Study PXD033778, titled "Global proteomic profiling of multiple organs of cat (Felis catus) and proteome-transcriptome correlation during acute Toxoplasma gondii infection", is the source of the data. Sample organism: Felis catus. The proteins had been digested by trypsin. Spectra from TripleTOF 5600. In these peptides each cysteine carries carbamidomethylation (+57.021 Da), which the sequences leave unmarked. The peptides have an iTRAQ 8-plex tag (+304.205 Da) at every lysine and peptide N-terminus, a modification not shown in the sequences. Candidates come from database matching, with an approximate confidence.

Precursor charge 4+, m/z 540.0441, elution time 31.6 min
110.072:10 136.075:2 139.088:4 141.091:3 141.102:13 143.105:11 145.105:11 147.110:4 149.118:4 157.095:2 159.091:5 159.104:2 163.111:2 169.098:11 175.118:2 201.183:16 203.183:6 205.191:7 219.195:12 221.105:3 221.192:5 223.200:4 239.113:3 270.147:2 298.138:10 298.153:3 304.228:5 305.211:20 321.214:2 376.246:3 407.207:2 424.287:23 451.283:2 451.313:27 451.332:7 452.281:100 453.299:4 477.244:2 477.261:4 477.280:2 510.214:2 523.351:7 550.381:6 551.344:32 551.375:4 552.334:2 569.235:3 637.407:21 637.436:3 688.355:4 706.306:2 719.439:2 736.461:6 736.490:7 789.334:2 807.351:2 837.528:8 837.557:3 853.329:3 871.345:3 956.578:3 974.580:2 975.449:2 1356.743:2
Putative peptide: FVPAEM(ox)GMHTVSVK (65%) or FVPAEMGM(ox)HTVSVK (30%)
Too few site-determining ions to place the modification firmly.
From protein: Calponin-homology (CH) domain-containing protein (FLNA, A0ABI7VSR4)
Position in protein: 2202-2215
Measured neutral mass: 2156.147 Da
Interpreted peaks (top candidate):
- immonium H, 110.072
- internal HT, 239.113
- internal PAE, 298.138
- whole tag, 305.211
- a_1, 424.287
- y_1, 451.313
- b_1, 452.281
- a_2, 523.351
- y_2, 550.381
- b_2, 551.344
- y_3, 637.407
- b_4, 719.439
- y_4, 736.490
- y_5, 837.528
- y_6-H2O, 956.578
- y_6, 974.580